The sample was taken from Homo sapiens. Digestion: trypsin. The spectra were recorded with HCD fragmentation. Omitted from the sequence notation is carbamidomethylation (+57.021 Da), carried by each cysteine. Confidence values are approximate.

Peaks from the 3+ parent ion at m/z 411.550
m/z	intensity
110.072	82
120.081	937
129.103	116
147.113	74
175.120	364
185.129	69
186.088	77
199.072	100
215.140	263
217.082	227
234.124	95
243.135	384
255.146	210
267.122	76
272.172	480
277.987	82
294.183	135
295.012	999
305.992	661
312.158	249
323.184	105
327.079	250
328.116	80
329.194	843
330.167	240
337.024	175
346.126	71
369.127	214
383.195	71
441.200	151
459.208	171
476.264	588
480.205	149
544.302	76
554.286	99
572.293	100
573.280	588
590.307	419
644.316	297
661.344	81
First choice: LESELANFGPR
Confidence: highly likely
Modified residues: none; Monoisotopic mass: 1231.6197 Da; Protein match: Structural maintenance of chromosomes protein 1A (SMC1A, Q14683); Taxon: Homo sapiens; Order not fixed by the main ion series: L1-E2
Peak assignments: 120.081 (F immonium); 329.194 (y_3); 573.280 (y_5-NH3); 476.264 (y_4); 272.172 (y_2); 590.307 (y_5); 243.135 (b_2); 175.120 (y_1); 644.316 (y_6-NH3); 215.140 (a_2); 312.158 (b_3-H2O); 330.167 (b_3); 217.082 (internal-ES); 255.146 (y_2-NH3); 459.208 (b_4); 441.200 (b_4-H2O); 199.072 (internal-ES-H2O); 572.293 (b_5); 554.286 (b_5-H2O); 661.344 (y_6); 328.116 (internal-ESE-H2O); 186.088 (internal-AN); 544.302 (a_5); 346.126 (internal-ESE); 185.129 (internal-LA)